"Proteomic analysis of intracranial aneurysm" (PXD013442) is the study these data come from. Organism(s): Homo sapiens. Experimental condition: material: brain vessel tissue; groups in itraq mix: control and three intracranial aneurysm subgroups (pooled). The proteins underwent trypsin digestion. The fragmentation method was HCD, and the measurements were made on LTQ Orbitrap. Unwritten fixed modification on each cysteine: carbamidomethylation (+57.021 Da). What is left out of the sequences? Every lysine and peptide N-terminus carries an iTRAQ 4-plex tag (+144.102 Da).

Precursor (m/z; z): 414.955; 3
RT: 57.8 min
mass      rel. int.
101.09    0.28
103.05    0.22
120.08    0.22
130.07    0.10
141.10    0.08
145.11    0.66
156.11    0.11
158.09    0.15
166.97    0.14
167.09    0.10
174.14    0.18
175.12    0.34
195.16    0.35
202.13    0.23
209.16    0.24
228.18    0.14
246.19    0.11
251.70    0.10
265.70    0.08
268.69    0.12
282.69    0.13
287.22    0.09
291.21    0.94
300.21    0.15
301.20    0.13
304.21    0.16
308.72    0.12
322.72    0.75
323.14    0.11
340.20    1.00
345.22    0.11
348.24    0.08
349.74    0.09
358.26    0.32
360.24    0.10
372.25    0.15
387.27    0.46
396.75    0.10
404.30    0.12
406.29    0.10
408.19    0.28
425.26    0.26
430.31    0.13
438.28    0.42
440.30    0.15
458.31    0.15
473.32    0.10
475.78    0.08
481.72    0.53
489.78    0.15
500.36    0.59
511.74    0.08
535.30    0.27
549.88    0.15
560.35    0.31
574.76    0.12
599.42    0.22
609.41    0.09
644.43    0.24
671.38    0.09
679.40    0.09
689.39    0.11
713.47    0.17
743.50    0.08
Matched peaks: y1 at 175.12, y3 at 387.27, y4 at 500.36, y5 at 599.42, y6 at 713.47, b1 2+ at 209.16, b2 2+ at 265.70, b3 at 644.43, b3 2+ at 322.72, b4 at 743.50, b4 2+ at 372.25, y1-NH3 at 158.09, intact tag at 145.11
Proposed peptides:
1. KINVIVLR 99%
Modifications: only the fixed ones
Monoisotopic mass: 1241.8427 Da
Explained intensity: 29%
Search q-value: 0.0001
From protein: Extracellular matrix protein 2 (ECM2, O94769)
Residues: 510-517
Organism: Homo sapiens
Measured neutral mass: 1241.843 Da
Order taken from the database: V6-L7